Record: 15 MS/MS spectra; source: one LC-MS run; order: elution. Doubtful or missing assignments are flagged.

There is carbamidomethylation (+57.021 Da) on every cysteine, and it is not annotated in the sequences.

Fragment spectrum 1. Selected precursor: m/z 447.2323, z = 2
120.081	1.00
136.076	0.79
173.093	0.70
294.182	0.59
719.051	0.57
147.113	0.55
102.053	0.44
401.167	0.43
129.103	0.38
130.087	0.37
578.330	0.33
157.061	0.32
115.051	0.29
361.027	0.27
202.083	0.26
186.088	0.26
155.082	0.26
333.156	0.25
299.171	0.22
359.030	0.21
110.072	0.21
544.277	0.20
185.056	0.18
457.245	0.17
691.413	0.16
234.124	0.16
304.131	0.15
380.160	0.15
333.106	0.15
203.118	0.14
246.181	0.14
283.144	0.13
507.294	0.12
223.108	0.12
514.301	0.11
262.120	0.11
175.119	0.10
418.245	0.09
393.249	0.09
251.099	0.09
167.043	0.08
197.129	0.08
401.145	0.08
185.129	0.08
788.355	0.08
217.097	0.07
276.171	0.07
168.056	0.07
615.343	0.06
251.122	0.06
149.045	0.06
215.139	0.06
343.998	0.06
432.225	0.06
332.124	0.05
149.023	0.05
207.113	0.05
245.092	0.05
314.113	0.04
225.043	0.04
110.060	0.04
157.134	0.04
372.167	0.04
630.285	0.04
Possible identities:
* FMTPIER (confidence 0.75)
Peak identities:
120.081  imm F
175.119  y1
251.122  a2
299.171  y5-H2O++
380.160  b3
514.301  y4
615.343  y5
Likely co-fragmented peptide: AEIANFVK/2 at m/z 446.25, with y1 147.113, y2 246.181, y3 393.249, y4 507.294, y5 578.330, y6 691.413

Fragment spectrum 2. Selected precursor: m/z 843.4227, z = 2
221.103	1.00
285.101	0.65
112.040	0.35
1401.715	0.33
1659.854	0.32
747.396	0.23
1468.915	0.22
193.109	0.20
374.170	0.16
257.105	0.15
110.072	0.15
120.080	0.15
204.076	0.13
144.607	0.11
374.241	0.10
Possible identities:
* M[Oxidation]HPAITSNAPEFVQK (confidence 0.60)
Peak identities:
110.072  imm H
120.080  imm F
221.103  b2-CH4SO
257.105  a2
285.101  b2
374.170  internal PEF
374.241  y3
747.396  y6
1401.715  y13

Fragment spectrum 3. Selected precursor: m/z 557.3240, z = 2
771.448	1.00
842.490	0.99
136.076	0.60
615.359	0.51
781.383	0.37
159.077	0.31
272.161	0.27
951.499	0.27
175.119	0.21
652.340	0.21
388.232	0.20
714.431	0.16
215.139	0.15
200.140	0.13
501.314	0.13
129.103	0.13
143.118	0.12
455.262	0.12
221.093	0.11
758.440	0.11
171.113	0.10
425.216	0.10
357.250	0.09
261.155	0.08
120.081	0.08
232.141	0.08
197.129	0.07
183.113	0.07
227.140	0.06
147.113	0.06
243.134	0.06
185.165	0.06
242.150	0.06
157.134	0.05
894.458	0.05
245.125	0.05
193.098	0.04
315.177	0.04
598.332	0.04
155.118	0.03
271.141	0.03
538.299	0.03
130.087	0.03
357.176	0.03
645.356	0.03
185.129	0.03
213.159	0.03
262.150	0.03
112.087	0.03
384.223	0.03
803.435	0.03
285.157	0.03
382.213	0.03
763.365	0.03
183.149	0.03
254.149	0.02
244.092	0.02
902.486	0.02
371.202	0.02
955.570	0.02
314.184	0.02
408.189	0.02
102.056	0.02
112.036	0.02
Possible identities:
* TGLAGVNLGVGR (confidence 0.99)
Peak identities:
112.087  imm R-NH3
143.118  internal GL-CO
157.134  internal LA-CO
159.077  b2
171.113  internal GL
175.119  y1
185.129  internal LA
232.141  y2
242.150  internal GLA
254.149  b3-H2O
271.141  internal GVN
272.161  b3
285.157  internal NLG
314.184  y3-NH3
371.202  y4-NH3
382.213  b5-H2O
384.223  internal GVNL
388.232  y4
501.314  y5
598.332  y6-NH3
615.359  y6
714.431  y7
771.448  y8
842.490  y9
955.570  y10
Likely co-fragmented peptide: YGIENLYSR/2 at m/z 557.78, with b2 221.093, y2 262.150, y3 425.216, y4 538.299, y5 652.340, y6 781.383

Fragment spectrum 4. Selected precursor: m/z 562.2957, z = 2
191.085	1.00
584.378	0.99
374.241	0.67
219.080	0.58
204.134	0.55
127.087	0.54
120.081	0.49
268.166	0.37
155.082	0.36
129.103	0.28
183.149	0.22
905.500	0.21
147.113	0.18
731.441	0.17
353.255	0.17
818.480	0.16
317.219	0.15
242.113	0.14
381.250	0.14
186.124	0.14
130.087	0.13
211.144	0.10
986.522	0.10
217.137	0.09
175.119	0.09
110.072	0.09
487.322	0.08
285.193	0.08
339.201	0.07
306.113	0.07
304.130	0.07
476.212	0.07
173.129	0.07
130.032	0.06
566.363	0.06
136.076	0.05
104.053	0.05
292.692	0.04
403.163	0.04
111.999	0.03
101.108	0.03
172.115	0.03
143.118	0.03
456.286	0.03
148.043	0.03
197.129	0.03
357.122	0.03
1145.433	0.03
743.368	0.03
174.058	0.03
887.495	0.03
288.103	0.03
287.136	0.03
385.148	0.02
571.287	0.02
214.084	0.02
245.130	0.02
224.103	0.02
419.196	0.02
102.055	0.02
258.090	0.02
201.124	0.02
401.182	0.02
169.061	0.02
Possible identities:
* M[Oxidation]ASSFPIGLGK (confidence 0.99)
Peak identities:
101.108  imm K
104.053  imm M
120.081  imm F
129.103  y1-H2O
130.087  y1-NH3
147.113  y1
155.082  b2-CH4SO
183.149  internal PI-CO
186.124  y2-H2O
191.085  a2
204.134  y2
211.144  internal PI
219.080  b2
242.113  b3-CH4SO
245.130  internal FP
268.166  internal PIG
288.103  b3-H2O
292.692  y6++
306.113  b3
317.219  y3
374.241  y4
381.250  internal PIGL
419.196  internal SSFP
476.212  b5-CH4SO
487.322  y5
584.378  y6
731.441  y7
818.480  y8
887.495  y9-H2O
905.500  y9

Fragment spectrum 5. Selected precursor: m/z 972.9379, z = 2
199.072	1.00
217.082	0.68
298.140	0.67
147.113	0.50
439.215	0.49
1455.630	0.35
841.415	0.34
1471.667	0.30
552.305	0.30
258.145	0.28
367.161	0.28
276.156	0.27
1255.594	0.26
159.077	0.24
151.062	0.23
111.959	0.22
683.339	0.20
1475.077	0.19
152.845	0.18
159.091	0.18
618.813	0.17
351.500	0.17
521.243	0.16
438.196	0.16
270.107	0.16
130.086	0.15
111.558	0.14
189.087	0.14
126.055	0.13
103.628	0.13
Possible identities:
* ESVSASENNWSAMLYEK (confidence 0.99)
Peak identities:
130.086  y1-NH3
147.113  y1
159.077  internal SA
159.091  imm W
189.087  a2
199.072  b2-H2O
217.082  b2
258.145  y2-H2O
276.156  y2
298.140  b3-H2O
439.215  y3
552.305  y4
683.339  y5
841.415  y7
1255.594  y10
1471.667  y12

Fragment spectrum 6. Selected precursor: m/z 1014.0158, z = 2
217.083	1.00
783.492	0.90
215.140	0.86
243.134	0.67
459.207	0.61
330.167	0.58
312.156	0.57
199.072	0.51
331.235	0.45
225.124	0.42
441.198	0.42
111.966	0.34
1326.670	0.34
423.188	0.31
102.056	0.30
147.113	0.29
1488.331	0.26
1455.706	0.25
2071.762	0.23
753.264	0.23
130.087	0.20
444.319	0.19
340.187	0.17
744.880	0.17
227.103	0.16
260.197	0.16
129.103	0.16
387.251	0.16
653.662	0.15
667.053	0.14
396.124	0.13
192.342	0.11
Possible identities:
* EISELEGENENPELIALK (confidence 0.99)
Peak identities:
102.056  a1
129.103  y1-H2O
130.087  y1-NH3
147.113  y1
199.072  internal SE-H2O
215.140  a2
217.083  internal SE
225.124  b2-H2O
227.103  internal PE
243.134  b2
260.197  y2
312.156  b3-H2O
330.167  b3
331.235  y3
340.187  internal PEL
441.198  b4-H2O
444.319  y4
459.207  b4
783.492  y7
1326.670  y12
1455.706  y13

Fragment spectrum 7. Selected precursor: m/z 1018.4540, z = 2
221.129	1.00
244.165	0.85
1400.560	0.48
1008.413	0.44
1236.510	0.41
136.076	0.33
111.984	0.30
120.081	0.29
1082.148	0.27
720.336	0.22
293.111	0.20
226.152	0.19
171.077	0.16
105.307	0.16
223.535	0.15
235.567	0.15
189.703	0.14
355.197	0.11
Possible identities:
* TFSTSLYEVASECGMEPK (confidence 0.60)
Peak identities:
120.081  imm F
136.076  imm Y
221.129  a2
244.165  y2
293.111  internal YE
355.197  y3-H2O
1008.413  y9
1236.510  y11

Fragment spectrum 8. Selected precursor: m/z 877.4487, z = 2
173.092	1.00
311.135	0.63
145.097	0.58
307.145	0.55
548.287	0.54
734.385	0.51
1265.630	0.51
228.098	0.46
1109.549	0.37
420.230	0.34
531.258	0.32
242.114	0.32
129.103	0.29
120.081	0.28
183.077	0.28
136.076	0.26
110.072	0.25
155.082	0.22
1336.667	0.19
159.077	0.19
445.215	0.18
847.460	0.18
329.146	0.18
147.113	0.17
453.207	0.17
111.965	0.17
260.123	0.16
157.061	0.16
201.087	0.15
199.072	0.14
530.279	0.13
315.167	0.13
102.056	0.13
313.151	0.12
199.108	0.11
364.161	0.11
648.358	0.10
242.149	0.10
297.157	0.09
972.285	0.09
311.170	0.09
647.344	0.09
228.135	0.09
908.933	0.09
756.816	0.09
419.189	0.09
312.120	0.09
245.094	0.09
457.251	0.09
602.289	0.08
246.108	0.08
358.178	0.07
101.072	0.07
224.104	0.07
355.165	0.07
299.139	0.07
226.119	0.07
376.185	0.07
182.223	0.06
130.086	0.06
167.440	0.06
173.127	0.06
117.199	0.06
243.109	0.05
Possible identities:
* TASSAAGVFDISVQLCK (confidence 0.99)
Peak identities:
101.072  imm Q
120.081  imm F
129.103  y1-H2O
130.086  y1-NH3
145.097  a2
147.113  y1
155.082  b2-H2O
159.077  internal AS
173.092  b2
228.098  internal ASS-H2O
228.135  internal VQ
242.114  b3-H2O
242.149  internal QL
246.108  internal ASS
260.123  b3
297.157  internal SVQ-H2O
307.145  y2
315.167  internal SVQ
329.146  b4-H2O
376.185  internal FDI
419.189  internal GVFD
420.230  y3
531.258  y4-NH3
548.287  y4
647.344  y5
734.385  y6
847.460  y7
1109.549  y9
1336.667  y12

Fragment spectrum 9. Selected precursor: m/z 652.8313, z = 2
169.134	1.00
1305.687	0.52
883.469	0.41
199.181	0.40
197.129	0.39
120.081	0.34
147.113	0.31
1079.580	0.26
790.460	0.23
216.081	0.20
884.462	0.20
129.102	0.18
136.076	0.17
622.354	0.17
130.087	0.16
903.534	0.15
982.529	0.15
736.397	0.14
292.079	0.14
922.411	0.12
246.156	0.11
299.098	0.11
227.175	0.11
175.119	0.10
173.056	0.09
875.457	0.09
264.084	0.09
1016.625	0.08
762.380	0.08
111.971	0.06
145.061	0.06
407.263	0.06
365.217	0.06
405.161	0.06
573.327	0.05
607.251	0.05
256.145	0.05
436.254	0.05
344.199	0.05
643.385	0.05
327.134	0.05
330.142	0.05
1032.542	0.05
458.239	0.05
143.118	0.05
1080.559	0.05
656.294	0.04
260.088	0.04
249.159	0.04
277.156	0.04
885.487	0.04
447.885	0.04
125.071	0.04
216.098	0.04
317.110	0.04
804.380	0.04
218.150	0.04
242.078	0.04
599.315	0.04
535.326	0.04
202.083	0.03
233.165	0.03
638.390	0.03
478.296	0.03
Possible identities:
* DGSGIIYYAFAK (confidence 0.99)
Peak identities:
120.081  imm F
129.102  y1-H2O
130.087  y1-NH3
136.076  imm Y
145.061  a2
147.113  y1
173.056  b2
202.083  internal GSG
218.150  y2
242.078  b3-H2O
260.088  b3
299.098  b4-H2O
317.110  b4
365.217  y3
436.254  y4
599.315  y5
762.380  y6
875.457  y7
Likely co-fragmented peptide: ILPVFNSGAFIK/2 at m/z 653.38, with b2 227.175, y3 407.263, y5 535.326, y6 622.354, y7 736.397, y8 883.469, y9 982.529, y10 1079.580

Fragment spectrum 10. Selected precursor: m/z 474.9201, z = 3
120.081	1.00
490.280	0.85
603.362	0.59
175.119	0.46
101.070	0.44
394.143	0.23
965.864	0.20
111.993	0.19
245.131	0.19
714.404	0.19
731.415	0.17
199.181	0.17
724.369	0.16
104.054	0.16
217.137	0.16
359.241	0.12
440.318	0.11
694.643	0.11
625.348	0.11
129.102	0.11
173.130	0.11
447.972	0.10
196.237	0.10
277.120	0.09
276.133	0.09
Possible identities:
* QSSEFIQLMLAR (confidence 0.90)
Peak identities:
101.070  a1
104.054  imm M
120.081  imm F
175.119  y1
217.137  internal LM-CO
245.131  internal LM
277.120  internal EF
359.241  y3
490.280  y4
603.362  y5
714.404  y6-NH3
731.415  y6

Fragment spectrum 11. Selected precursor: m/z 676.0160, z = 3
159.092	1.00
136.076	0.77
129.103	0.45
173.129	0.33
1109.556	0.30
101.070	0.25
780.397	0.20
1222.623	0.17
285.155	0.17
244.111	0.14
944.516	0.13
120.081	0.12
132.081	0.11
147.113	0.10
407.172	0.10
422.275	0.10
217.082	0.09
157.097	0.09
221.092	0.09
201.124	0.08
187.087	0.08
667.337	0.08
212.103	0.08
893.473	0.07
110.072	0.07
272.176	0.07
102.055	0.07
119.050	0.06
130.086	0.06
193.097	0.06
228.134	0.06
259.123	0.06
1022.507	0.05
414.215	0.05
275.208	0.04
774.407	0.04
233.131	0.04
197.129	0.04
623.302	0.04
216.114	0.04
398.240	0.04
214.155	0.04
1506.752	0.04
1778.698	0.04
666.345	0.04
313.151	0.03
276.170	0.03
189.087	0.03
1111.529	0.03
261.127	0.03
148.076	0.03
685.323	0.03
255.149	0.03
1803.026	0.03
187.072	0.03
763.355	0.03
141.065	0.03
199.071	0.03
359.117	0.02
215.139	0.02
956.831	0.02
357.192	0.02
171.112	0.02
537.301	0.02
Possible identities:
* YGWLGVQLSEINEDFKK (confidence 0.99)
Peak identities:
101.070  imm Q
102.055  imm E
120.081  imm F
129.103  y1-H2O
130.086  y1-NH3
136.076  imm Y
147.113  y1
157.097  internal GV
159.092  imm W
171.112  internal LG
173.129  internal LS-CO
189.087  internal SE-CO
193.097  a2
199.071  internal SE-H2O
201.124  internal LS
217.082  internal SE
221.092  b2
228.134  internal VQ
275.208  y2
276.170  internal FK
285.155  internal GVQ
357.192  internal GWL
359.117  internal NED
398.240  internal LGVQ
407.172  b3
414.215  internal GWLG
422.275  y3
537.301  y4
666.345  y5
667.337  y11-NH3++
763.355  y6-NH3
780.397  y6
893.473  y7
1022.507  y8
1109.556  y9
1222.623  y10
1506.752  y13

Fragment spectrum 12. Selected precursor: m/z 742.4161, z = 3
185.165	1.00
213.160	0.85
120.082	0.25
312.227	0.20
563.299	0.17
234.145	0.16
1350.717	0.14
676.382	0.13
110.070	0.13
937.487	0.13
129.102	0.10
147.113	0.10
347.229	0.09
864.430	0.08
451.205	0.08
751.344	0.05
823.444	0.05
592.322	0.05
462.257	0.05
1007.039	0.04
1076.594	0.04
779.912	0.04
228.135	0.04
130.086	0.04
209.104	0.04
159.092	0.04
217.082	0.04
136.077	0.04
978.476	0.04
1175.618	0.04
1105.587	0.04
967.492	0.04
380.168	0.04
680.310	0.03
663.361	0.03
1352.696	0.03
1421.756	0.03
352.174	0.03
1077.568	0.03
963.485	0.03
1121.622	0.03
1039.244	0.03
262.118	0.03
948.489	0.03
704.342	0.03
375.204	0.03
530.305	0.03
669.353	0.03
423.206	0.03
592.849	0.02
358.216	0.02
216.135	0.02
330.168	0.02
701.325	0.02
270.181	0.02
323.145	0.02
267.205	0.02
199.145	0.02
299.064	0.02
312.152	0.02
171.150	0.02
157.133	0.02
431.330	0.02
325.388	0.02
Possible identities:
* IVVIGANHAGTAAINFLTDLSK (confidence 0.99)
Peak identities:
110.070  imm H
120.082  imm F
129.102  y1-H2O
130.086  y1-NH3
147.113  y1
171.150  internal VV-CO
185.165  a2
199.145  internal VV
209.104  internal HA
213.160  b2
216.135  y2-H2O
217.082  internal TD
228.135  internal IN
234.145  y2
262.118  internal NF
270.181  internal VIG
312.227  b3
323.145  internal ANH
347.229  y3
375.204  internal INF
380.168  internal GANH
462.257  y4
563.299  y5
676.382  y6
779.912  y15++
823.444  y7
937.487  y8
948.489  y19-H2O++
1007.039  y20++
1121.622  y10
1175.618  y11-NH3
1350.717  y13
1421.756  y14

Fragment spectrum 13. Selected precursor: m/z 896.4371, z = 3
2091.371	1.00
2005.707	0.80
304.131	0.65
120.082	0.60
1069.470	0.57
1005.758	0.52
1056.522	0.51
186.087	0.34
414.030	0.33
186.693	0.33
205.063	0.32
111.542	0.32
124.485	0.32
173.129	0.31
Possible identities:
* M[Oxidation]GVTPLVGQIASSDVFYDDLETWK (confidence 0.60)
Peak identities:
120.082  imm F
205.063  b2
304.131  b3
1069.470  y8

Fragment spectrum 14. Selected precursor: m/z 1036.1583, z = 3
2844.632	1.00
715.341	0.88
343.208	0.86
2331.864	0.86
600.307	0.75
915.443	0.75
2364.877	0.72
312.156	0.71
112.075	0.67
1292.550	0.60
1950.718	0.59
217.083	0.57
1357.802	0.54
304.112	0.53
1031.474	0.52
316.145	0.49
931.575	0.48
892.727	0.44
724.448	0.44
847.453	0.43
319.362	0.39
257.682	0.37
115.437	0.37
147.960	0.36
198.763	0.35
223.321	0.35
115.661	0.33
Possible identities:
* TDSVSDLVACIGIADTPVDFDSLDQEPAR (confidence 0.90)
Peak identities:
217.083  b2
304.112  b3
312.156  internal PVD
343.208  y3
600.307  y5
715.341  y6
915.443  y8
1292.550  y11

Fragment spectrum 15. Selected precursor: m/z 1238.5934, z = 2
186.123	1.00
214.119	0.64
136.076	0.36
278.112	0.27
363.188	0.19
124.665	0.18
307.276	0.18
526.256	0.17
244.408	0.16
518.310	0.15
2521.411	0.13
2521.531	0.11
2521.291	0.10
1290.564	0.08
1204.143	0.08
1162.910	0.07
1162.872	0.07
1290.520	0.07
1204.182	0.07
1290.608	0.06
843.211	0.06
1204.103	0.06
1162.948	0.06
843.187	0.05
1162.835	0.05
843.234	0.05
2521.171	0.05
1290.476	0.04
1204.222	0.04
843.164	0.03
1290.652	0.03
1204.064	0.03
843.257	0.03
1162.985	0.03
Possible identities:
* NVYNIMGSFLGLSVYEYYTDK (confidence 0.60)
Peak identities:
136.076  imm Y
186.123  a2
214.119  b2
278.112  internal YN
363.188  y3
526.256  y4

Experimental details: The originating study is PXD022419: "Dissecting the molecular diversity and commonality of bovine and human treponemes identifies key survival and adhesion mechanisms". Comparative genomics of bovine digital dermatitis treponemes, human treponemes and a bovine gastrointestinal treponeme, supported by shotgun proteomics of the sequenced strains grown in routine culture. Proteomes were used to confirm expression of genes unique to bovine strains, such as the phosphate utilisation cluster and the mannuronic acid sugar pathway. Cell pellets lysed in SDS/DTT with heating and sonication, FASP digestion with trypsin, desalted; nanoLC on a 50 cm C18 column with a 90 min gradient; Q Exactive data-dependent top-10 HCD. Experimental condition: organism: Treponema pedis; material: cell pellet. Protease for the digest: trypsin. For these measurements the instrument was Q Exactive.